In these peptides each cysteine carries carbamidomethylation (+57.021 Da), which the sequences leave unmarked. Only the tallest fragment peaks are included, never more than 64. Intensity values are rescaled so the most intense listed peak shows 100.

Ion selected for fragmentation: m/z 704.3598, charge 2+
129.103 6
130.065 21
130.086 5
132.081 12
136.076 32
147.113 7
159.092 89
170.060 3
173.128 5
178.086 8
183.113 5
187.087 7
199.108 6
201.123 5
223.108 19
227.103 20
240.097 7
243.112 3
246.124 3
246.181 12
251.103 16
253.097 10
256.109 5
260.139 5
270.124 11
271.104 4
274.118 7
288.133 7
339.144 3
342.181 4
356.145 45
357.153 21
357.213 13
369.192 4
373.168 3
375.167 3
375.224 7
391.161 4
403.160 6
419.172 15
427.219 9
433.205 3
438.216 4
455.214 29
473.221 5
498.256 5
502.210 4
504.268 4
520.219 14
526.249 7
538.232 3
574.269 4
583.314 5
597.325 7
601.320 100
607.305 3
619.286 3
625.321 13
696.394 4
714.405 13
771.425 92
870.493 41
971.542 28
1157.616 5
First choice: YSWTVGLPEEVK (confidence 99%)
Modifications: none; Matched intensity: 81%; Bond coverage: 10 of 11; From protein: ADP-ribosylation factor-binding protein GGA1 (GGA1, Q9UJY5); Residues: 120-131; Species: Homo sapiens; Precursor neutral mass: 1406.705 Da; Order not fixed by the main ion series: Y1-S2
Peak annotations: 129.103 y1-H2O; 130.086 y1-NH3; 136.076 Imm-Y; 147.113 y1; 159.092 Imm-W; 173.128 TV-CO internal; 183.113 TV-H2O internal; 199.108 PE-CO internal; 201.123 TV internal; 223.108 a2; 227.103 PE internal; 246.124 SW-CO internal; 246.181 y2; 251.103 b2; 256.109 SW-H2O internal; 260.139 WT-CO internal; 270.124 WT-H2O internal; 274.118 SW internal; 288.133 WT internal; 356.145 PEE internal; 357.153 SWT-H2O internal; 357.213 y3-H2O; 375.167 SWT internal; 375.224 y3; 419.172 b3-H2O; 455.214 PEEV internal; 504.268 y4; 520.219 b4-H2O; 538.232 b4; 583.314 y5-H2O; 601.320 y5; 619.286 b5-H2O; 696.394 y6-H2O; 714.405 y6; 771.425 y7; 870.493 y8; 971.542 y9; 1157.616 y10

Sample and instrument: The biological material was derived from Homo sapiens. The peptide ions were fragmented by HCD.